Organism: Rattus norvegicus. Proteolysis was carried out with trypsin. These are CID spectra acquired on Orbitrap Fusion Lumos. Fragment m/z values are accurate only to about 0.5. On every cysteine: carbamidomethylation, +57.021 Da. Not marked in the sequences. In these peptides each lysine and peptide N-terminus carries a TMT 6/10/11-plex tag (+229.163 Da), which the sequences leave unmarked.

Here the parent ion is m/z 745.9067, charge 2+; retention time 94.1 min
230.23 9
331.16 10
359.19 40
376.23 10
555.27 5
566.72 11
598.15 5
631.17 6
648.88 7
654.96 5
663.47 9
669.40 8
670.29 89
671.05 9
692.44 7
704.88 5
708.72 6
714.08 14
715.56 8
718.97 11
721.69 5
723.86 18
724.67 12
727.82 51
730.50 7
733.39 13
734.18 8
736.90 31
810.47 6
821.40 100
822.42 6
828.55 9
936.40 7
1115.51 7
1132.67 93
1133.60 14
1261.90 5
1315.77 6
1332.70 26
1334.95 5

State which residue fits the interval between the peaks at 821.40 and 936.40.
A difference of 115.00 is observed; it matches aspartate (D), residue mass 115.03.

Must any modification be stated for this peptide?
Modifications to report: none.

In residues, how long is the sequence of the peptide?
The peptide has 10 residues.

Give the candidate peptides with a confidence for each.
EPVDASGTEK
Estimated confidence: almost certain, 99%
Alternatives: none in contention

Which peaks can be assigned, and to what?
376.23: y1, 663.47: y4, 821.40: y6, 936.40: y7, 1132.67: y9, 566.72: y9^2+, 359.19: b1, 555.27: b3, 670.29: b4, 828.55: b6, 733.39: y5-NH3, 810.47: b6-H2O, 331.16: a1, 736.90: parent-H2O^2+, 822.42: y6 isotope, 1133.60: y9 isotope

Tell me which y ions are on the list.
y1, y4, y6, y7 and y9.